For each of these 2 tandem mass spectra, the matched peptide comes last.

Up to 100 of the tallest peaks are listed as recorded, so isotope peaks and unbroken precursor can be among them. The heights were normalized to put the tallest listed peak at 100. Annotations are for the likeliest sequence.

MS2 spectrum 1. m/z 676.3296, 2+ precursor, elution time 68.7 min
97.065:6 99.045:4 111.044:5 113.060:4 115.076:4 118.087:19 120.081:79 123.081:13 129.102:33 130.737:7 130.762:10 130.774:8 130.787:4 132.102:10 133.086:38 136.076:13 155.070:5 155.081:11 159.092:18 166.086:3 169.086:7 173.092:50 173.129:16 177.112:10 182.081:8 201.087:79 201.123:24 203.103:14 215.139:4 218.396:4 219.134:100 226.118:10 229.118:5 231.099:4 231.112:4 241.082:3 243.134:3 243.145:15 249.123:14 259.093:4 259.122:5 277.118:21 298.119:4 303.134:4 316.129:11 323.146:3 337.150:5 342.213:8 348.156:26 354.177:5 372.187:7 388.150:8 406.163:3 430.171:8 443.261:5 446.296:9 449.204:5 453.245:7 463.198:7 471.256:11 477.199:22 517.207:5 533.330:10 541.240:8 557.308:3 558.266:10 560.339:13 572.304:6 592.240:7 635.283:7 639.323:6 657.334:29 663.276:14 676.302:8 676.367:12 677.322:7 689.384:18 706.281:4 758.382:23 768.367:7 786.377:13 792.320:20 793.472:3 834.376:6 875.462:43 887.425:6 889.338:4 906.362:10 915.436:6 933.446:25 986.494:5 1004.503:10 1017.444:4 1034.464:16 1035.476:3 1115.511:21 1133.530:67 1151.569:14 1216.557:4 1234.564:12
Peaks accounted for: 219.13 [y(2)], 201.09 [b(2)], 120.08 [imm(F)], 1133.53 [b(9)], 173.09 [a(2)], 875.46 [y(7)], 348.16 [b(3)], 201.12 [y(2)-18], 477.20 [b(4)], 277.12 [EF internal], 1115.51 [b(9)-18], 792.32 [b(6)], 118.09 [y(1)], 159.09 [imm(W)], 689.38 [y(6)], 1034.46 [b(8)], 243.15 [NK internal], 249.12 [EF-28 internal], 663.28 [b(5)], 1151.57 [y(9)], 560.34 [y(5)], 1234.56 [b(10)], 316.13 [EW internal], 471.26 [ENKV internal], 1004.50 [y(8)], 558.27 [b(9)-18^2], 906.36 [b(7)], 446.30 [y(4)], 430.17 [WEN internal], 388.15 [EFE-18 internal], 342.21 [NKV internal], 372.19 [ENK internal], 635.28 [a(5)], 592.24 [EFEW internal], 463.20 [FEW internal], 354.18 [ENK-18 internal], 449.20 [a(4)], 443.26 [NKVT internal], 986.49 [y(8)-18], 1017.44 [b(8)-17], 1216.56 [b(10)-18], 889.34 [b(7)-17], 298.12 [EW-18 internal], 406.16 [EFE internal]
Proposed peptides:
- AEFEWENKVTV [high, 99%]
PTMs: none; Explained intensity: 64%; Backbone bonds with an ion: 9 of 10

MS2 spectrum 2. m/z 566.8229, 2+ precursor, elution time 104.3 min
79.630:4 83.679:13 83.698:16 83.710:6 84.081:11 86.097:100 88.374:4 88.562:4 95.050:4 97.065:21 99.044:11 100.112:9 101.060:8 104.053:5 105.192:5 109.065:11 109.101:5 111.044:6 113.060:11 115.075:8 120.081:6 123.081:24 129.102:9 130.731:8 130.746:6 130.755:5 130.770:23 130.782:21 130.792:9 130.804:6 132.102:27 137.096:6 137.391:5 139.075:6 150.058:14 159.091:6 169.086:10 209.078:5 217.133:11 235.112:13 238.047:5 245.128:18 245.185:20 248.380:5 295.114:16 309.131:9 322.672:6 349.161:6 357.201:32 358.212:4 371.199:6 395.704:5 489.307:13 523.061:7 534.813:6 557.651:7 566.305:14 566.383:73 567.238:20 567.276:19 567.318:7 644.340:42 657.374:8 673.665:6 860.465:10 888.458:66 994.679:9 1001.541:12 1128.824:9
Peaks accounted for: 86.10 [imm(L/I)], 888.46 [b(7)], 644.34 [b(5)], 132.10 [y(1)], 245.19 [y(2)], 489.31 [y(4)], 1001.54 [b(8)], 84.08 [imm(K-17)], 860.47 [a(7)], 159.09 [imm(W)], 371.20 [b(6)^2], 322.67 [b(5)^2], 120.08 [imm(F)], 358.21 [PFL internal]
Proposed peptides:
- KESLWPFLI [fairly high, 95%]
PTMs: none; Explained intensity: 35%; Backbone bonds with an ion: 4 of 8

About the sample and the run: Sample source (organism): Homo sapiens. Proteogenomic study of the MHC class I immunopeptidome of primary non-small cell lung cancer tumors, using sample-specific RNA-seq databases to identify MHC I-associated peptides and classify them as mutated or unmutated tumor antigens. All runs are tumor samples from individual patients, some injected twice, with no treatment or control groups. The sample: material: lung tumor tissue; clinical group: non-small cell lung carcinoma; extract: MHC class I immunoprecipitation (W6/32), eluted peptides. Digestion protocol: none (no protease). Recorded on orbitrap.